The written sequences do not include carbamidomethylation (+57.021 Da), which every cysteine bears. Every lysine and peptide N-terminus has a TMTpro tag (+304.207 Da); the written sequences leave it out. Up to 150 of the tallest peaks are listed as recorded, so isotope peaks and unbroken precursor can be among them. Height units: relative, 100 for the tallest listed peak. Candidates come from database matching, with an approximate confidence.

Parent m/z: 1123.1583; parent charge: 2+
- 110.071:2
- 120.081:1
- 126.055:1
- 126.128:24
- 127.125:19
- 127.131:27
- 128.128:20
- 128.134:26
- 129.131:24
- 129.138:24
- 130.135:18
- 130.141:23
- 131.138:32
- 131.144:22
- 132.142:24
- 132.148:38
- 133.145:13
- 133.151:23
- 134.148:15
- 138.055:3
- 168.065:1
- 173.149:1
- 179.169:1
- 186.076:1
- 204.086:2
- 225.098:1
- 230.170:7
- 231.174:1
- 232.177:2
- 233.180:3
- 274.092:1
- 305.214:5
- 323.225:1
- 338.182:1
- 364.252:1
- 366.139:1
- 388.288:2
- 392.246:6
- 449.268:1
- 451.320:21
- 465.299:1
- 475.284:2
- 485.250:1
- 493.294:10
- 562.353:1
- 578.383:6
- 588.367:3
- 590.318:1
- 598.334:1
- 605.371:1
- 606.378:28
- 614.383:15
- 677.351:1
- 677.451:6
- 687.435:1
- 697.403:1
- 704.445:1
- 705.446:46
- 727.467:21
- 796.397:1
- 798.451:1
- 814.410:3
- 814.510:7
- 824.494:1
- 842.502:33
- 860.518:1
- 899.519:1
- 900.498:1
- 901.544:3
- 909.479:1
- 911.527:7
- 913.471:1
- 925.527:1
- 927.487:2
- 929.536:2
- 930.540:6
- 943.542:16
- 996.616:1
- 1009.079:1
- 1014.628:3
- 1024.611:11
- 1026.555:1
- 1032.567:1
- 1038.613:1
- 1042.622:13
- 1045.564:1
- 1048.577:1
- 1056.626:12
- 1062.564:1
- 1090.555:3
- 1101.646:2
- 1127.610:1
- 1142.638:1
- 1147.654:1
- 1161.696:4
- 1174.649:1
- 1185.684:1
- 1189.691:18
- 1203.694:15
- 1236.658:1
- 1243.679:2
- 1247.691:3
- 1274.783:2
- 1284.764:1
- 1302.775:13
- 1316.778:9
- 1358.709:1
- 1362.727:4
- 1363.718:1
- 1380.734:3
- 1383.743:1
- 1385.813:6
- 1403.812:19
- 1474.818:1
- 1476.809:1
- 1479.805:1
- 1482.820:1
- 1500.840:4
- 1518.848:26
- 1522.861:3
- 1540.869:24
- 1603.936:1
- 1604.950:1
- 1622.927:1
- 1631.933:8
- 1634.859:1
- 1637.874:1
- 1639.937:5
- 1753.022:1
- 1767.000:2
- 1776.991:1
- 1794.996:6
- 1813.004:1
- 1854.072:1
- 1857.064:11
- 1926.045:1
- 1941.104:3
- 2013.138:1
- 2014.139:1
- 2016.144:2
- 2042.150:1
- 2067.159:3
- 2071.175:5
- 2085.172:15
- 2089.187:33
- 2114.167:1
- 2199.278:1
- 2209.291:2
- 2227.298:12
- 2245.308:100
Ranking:
1. STLVHSLFLTDLYK, 99%
PTMs: only the fixed ones | Molecular formula: C93[13C]14H171N19[15N]4O28 | Theoretical neutral mass: 2244.3015 Da | Mass error: +0.2 ppm | Bonds covered: 13 of 13 | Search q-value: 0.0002 | Residues whose order the peaks leave open: none
Annotation: 451.320: y1, 614.383: y2, 727.467: y3, 943.542: y5, 1056.626: y6, 1203.694: y7, 1316.778: y8, 1540.869: y10, 1639.937: y11, 1753.022: y12, 1854.072: y13, 392.246: b1, 493.294: b2, 606.378: b3, 705.446: b4, 842.502: b5, 929.536: b6, 1042.622: b7, 1189.691: b8, 1302.775: b9, 1403.812: b10, 1518.848: b11, 1631.933: b12, 1794.996: b13, 925.527: y5-H2O, 1038.613: y6-H2O, 1185.684: y7-H2O, 1522.861: y10-H2O, 475.284: b2-H2O, 588.367: b3-H2O, 687.435: b4-H2O, 824.494: b5-H2O, 911.527: b6-H2O, 1024.611: b7-H2O, 1284.764: b9-H2O, 1385.813: b10-H2O, 1500.840: b11-H2O, 1776.991: b13-H2O, 364.252: a1, 465.299: a2, 578.383: a3, 677.451: a4, 814.510: a5, 901.544: a6, 1014.628: a7, 1161.696: a8, 1274.783: a9, 1603.936: a12, 1767.000: a13, 2245.308: parent, 225.098: int. HS, 338.182: int. HSL, 485.250: int. HSLF, 110.071: imm. H, 120.081: imm. F, 305.214: whole tag, 126.128: reporter, 127.125: reporter, 127.131: reporter, 128.128: reporter, 128.134: reporter, 129.131: reporter, 129.138: reporter, 130.135: reporter, 130.141: reporter, 131.138: reporter, 131.144: reporter, 132.142: reporter, 132.148: reporter, 133.145: reporter, 133.151: reporter, 134.148: reporter, 1604.950: a12 isotope

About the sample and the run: Source species: Rattus norvegicus. The sample: material: hippocampus; time: young adult (8 weeks old at start); tmt mix: ethanol gavage and water gavage rats; fraction: 21. Proteins were digested with trypsin. Instrument used: Q Exactive HF.